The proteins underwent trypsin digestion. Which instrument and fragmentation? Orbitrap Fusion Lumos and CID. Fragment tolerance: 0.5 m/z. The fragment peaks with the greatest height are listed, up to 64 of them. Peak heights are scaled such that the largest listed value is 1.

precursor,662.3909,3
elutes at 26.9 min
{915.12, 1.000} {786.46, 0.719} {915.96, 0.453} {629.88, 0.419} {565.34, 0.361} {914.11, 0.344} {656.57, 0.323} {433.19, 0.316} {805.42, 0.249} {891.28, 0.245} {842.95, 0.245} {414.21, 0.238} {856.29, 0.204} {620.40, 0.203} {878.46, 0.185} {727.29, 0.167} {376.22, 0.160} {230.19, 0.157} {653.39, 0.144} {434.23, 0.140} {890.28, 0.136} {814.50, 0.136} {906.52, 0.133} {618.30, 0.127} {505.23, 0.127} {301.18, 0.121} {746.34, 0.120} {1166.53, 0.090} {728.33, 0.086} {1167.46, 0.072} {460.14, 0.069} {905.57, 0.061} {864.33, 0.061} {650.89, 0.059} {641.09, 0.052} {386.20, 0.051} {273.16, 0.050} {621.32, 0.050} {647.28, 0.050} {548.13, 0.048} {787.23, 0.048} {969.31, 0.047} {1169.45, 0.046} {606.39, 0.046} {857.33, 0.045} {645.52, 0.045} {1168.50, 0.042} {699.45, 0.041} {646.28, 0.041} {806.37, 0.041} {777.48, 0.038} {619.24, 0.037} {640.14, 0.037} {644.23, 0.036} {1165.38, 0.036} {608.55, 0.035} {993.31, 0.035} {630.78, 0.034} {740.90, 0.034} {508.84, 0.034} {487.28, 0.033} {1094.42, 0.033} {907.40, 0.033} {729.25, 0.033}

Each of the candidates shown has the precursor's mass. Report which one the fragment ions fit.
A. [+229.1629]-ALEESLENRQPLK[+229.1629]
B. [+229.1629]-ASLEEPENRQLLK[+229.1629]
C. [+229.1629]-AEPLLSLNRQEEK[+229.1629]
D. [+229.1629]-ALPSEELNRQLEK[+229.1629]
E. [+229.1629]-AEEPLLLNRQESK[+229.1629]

It's D: [+229.1629]-ALPSEELNRQLEK[+229.1629].

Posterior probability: 0.99
Peak annotations:
ion	m/z
y(1)	376.22
y(2)	505.23
y(3)	618.30
y(4)	746.34
y(6)²⁺	508.84
y(7)²⁺	565.34
y(8)²⁺	629.88
y(11)²⁺	786.46
y(12)²⁺	842.95
b(1)	301.18
b(2)	414.21
b(5)	727.29
b(6)	856.29
b(9)²⁺	620.40
b(11)²⁺	740.90
b(12)²⁺	805.42
y(2)-H2O	487.28
a(1)	273.16
a(2)	386.20
parent-H2O³⁺	656.57
y(3)+i	619.24
b(6)+i	857.33